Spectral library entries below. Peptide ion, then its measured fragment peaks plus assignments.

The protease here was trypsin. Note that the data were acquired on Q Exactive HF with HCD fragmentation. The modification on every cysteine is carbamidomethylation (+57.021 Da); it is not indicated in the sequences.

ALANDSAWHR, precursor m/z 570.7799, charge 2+
mz 110.072 y 91 assignment immonium H
mz 120.081 y 6
mz 129.102 y 11
mz 136.076 y 7
mz 141.066 y 6
mz 143.118 y 12
mz 156.076 y 6
mz 157.134 y 100 assignment a2
mz 175.119 y 37 assignment y1
mz 185.128 y 67 assignment b2
mz 186.087 y 9 assignment internal AN
mz 233.140 y 8
mz 234.124 y 6
mz 261.134 y 8
mz 278.076 y 7
mz 282.119 y 24
mz 294.180 y 6
mz 295.103 y 10
mz 312.177 y 17 assignment y2
mz 322.135 y 8
mz 351.181 y 6
mz 379.175 y 6
mz 393.599 y 8
mz 396.203 y 8
mz 408.187 y 19
mz 413.160 y 9
mz 424.197 y 8
mz 442.205 y 8
mz 478.720 y 9 assignment y8²⁺
mz 484.200 y 7
mz 498.257 y 15 assignment y3
mz 526.227 y 10
mz 543.235 y 6
mz 553.226 y 6
mz 656.326 y 41 assignment y5
mz 771.353 y 21 assignment y6
mz 868.372 y 7 assignment y7-NH3
mz 885.395 y 30 assignment y7
mz 939.409 y 11 assignment y8-NH3
mz 956.431 y 48 assignment y8
Match probability: 99%

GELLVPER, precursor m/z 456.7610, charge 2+
mz 102.055 y 10 assignment immonium E
mz 110.072 y 17
mz 112.087 y 4 assignment immonium R-NH3
mz 116.071 y 4
mz 124.039 y 7
mz 127.087 y 7
mz 129.102 y 7
mz 130.086 y 4
mz 136.076 y 7
mz 141.066 y 26
mz 147.113 y 4
mz 158.092 y 5 assignment y1-NH3
mz 159.076 y 40 assignment a2
mz 173.128 y 4
mz 175.119 y 63 assignment y1
mz 185.164 y 6
mz 187.071 y 69 assignment b2
mz 197.129 y 5 assignment internal VP
mz 199.108 y 4 assignment internal PE-CO
mz 199.180 y 25 assignment internal LL-CO
mz 227.103 y 9 assignment internal PE
mz 227.175 y 23 assignment internal LL
mz 232.140 y 4
mz 244.129 y 4
mz 255.134 y 4
mz 272.160 y 11 assignment a3
mz 285.169 y 5
mz 286.141 y 5
mz 300.155 y 44 assignment b3
mz 341.181 y 4
mz 354.202 y 5
mz 383.203 y 4 assignment y3-H2O
mz 384.187 y 34 assignment y3-NH3
mz 401.213 y 100 assignment y3
mz 413.238 y 4 assignment b4
mz 483.257 y 6 assignment y4-NH3
mz 495.304 y 4
mz 500.282 y 93 assignment y4
mz 613.366 y 80 assignment y5
mz 726.451 y 41 assignment y6
Match probability: 99%

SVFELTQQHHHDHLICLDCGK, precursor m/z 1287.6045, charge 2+
mz 120.081 y 20 assignment immonium F
mz 159.113 y 11 assignment a2
mz 187.107 y 15 assignment b2
mz 277.118 y 32 assignment internal FE
mz 334.175 y 15 assignment b3
mz 364.164 y 90 assignment y3
mz 463.216 y 23 assignment b4
mz 479.191 y 37 assignment y4
mz 570.827 y 11
mz 576.300 y 12 assignment b5
mz 592.276 y 26 assignment y5
mz 659.337 y 11 assignment b6-H2O
mz 752.301 y 100 assignment y6
mz 798.868 y 18 assignment b13²⁺
mz 841.419 y 13
mz 855.413 y 16 assignment b14²⁺
mz 865.390 y 43 assignment y7
mz 911.955 y 14 assignment b15²⁺
mz 946.454 y 12
mz 978.471 y 27 assignment y8
mz 991.959 y 13 assignment b16²⁺
mz 999.945 y 11 assignment y16²⁺
mz 1056.986 y 11
mz 1070.515 y 19 assignment b9
mz 1097.507 y 12 assignment y9-H2O
mz 1106.025 y 42 assignment b18²⁺
mz 1115.531 y 54 assignment y9
mz 1194.549 y 13 assignment y19²⁺
mz 1207.578 y 24 assignment b10
mz 1223.547 y 13
mz 1230.558 y 18 assignment y10
mz 1278.599 y 32 assignment parent-H2O²⁺
mz 1344.635 y 12 assignment b11
mz 1367.617 y 27 assignment y11
mz 1459.679 y 34 assignment b12
mz 1504.681 y 19 assignment y12
mz 1596.715 y 13 assignment b13
mz 1641.737 y 16 assignment y13
mz 1822.913 y 16 assignment b15
mz 1823.879 y 13
Match probability: 99%